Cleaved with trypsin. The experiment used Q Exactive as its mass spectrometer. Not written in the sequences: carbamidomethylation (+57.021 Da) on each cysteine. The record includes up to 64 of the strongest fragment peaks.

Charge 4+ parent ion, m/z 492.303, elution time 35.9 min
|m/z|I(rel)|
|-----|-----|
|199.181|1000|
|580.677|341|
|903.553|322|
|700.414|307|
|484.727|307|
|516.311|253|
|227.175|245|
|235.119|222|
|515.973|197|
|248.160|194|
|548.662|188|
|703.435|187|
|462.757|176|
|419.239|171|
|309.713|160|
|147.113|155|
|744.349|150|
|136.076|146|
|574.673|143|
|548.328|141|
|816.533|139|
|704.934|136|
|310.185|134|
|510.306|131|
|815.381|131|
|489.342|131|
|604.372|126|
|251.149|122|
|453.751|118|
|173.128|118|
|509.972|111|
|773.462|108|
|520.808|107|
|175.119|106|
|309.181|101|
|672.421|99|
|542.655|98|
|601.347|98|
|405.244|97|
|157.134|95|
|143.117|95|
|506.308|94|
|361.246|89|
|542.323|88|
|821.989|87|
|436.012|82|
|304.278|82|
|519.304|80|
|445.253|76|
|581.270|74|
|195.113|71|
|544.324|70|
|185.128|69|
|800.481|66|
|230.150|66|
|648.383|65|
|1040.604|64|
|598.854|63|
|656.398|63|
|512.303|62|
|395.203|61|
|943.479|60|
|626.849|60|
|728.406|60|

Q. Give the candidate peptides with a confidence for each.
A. LLPPHLVGVHSLVDKLTK
Assignment confidence: 99%

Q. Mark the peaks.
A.
- y1, 147.11
- internal-PP, 195.11
- a2, 199.18
- b2, 227.18
- y2-H2O, 230.15
- internal-PH, 235.12
- y2, 248.16
- internal-HL, 251.15
- y3, 361.25
- internal-LPPH, 445.25
- y4, 489.34
- y9-NH3^2+, 512.30
- y14^3+, 515.97
- y14^3+ iso1, 516.31
- y9^2+, 520.81
- internal-PPHLV, 544.32
- y15^3+, 548.33
- y15^3+ iso1, 548.66
- y16^3+, 580.68
- y11^2+, 598.85
- internal-PPHLVG, 601.35
- y5, 604.37
- y12^2+, 648.38
- y6, 703.44
- y13^2+, 704.93
- y14^2+, 773.46
- y7, 816.53
- y15^2+, 821.99
- y8, 903.55
- y9, 1040.60

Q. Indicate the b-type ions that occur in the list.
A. b2.

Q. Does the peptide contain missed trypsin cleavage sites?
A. The number of missed sites is 1: after K15.

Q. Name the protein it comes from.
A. Dynamin-related protein DRPB (TGGT1_321620, A0A125YT61), residues 305 to 322.

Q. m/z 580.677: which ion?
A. m/z 580.677 corresponds to y16^3+, i.e. the last 16 residues (PPHLVGVHSLVDKLTK), charge 3+.